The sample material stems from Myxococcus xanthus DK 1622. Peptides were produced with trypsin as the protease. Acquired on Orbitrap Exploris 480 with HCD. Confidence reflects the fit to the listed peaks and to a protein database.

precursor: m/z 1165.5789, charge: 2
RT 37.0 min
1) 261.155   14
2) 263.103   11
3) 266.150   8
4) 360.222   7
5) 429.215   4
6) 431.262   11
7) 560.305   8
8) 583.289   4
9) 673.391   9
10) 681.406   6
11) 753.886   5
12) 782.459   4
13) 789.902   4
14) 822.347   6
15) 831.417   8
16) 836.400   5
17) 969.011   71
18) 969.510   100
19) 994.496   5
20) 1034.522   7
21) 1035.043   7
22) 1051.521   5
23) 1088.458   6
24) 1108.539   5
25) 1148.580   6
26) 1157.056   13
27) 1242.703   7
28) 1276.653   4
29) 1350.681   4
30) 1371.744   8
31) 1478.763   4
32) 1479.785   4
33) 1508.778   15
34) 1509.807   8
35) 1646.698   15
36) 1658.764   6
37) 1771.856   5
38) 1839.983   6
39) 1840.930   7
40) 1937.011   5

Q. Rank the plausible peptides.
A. DFMPPAYHEGTLQAVIEAVGGK (high)

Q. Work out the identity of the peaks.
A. y3 at 261.155, b2 at 263.103, internal PPA at 266.150, y4 at 360.222, internal PPAY at 429.215, y5 at 431.262, y6 at 560.305, y7 at 673.391, b7 at 822.347, y19²⁺ at 969.011, y19²⁺ isotope at 969.510, y20²⁺ at 1034.522, b9 at 1088.458, precursor-NH3²⁺ at 1157.056, y13 at 1242.703, y14 at 1371.744, y15 at 1508.778, y18 at 1839.983, y19 at 1937.011

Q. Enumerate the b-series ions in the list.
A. b2, b7 and b9.

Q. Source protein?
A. TIGR02265 family protein (MXAN_7352, Q1CVW3), residues 156 to 177.

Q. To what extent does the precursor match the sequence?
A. The calculated value is m/z 1165.5779, and the resulting error is +0.8 ppm.

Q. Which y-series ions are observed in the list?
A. y3, y4, y5, y6, y7, y13, y14, y15, y18, y19 and y20.